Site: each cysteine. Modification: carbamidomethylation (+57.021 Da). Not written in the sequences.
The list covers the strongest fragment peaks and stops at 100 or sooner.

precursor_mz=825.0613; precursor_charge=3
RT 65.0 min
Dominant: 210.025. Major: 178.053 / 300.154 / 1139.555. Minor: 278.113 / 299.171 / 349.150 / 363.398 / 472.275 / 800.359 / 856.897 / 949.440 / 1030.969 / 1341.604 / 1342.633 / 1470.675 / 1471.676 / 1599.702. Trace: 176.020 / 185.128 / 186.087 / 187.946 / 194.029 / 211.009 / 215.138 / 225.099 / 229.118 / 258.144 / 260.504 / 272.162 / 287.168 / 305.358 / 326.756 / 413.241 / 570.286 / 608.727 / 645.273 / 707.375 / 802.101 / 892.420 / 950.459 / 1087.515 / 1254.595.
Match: ADLLYNAIEESN[+0.9840]GFFRCPVEK [firm, 99%]
Formula: C110H165N27O36S
Mass error: -0.4 ppm
Cleavages seen: 11 of 20
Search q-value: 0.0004
Neutral mass: 2472.162 Da
Interpreted peaks: [(472.275, "y4"), (1139.555, "y9"), (570.286, "y9^2+"), (1254.595, "y10"), (1341.604, "y11"), (1470.675, "y12"), (1599.702, "y13"), (800.359, "y13^2+"), (856.897, "y14^2+"), (892.420, "y15^2+"), (949.440, "y16^2+"), (1030.969, "y17^2+"), (1087.515, "y18^2+"), (300.154, "b3"), (413.241, "b4"), (258.144, "y2-H2O"), (272.162, "a3"), (185.128, "int. AI"), (186.087, "int. NA"), (229.118, "int. DL"), (278.113, "int. YN"), (299.171, "int. NAI"), (349.150, "int. YNA"), (1471.676, "y12 iso1")]

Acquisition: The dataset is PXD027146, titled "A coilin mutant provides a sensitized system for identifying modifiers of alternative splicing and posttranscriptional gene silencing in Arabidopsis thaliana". Species sampled: Arabidopsis thaliana. Experimental condition: strain: Col-0; material: seedlings; time: 2 weeks old. The sample was digested using trypsin. Tandem mass spectra were obtained on Q Exactive by means of HCD fragmentation.